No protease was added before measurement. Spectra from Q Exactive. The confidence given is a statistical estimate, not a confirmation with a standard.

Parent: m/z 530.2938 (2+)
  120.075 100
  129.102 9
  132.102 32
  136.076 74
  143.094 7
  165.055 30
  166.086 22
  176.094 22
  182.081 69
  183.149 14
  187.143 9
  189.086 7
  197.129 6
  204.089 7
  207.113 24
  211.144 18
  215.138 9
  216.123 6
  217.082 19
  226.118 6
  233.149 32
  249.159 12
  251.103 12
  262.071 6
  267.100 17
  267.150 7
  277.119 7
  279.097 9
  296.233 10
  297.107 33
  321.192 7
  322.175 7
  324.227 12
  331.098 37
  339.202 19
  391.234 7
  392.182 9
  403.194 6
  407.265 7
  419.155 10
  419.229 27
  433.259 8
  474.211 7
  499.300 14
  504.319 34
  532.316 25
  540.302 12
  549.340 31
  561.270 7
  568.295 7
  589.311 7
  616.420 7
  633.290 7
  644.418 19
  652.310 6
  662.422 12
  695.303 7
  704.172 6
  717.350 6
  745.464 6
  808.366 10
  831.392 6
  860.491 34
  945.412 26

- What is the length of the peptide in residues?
  Residue count: 9.

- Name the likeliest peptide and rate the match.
  QPLPLITDY [confident, 99%]

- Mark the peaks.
  182.081 y1; 297.107 y2; 226.118 b2; 339.202 b3; 549.340 b5; 662.422 b6; 279.097 y2-H2O; 321.192 b3-H2O; 322.175 b3-NH3; 419.229 b4-NH3; 532.316 b5-NH3; 644.418 b6-H2O; 745.464 b7-H2O; 860.491 b8-H2O; 324.227 int. LPL; 540.302 int. PLITD; 136.076 Y immonium

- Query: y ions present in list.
  y1 and y2.

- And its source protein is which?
  Valine--tRNA ligase, mitochondrial (VARS2, Q5ST30), residues 372 to 380.

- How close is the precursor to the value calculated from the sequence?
  The computed m/z is 530.2897; the error is therefore +7.8 ppm.

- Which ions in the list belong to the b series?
  b2, b3, b5 and b6.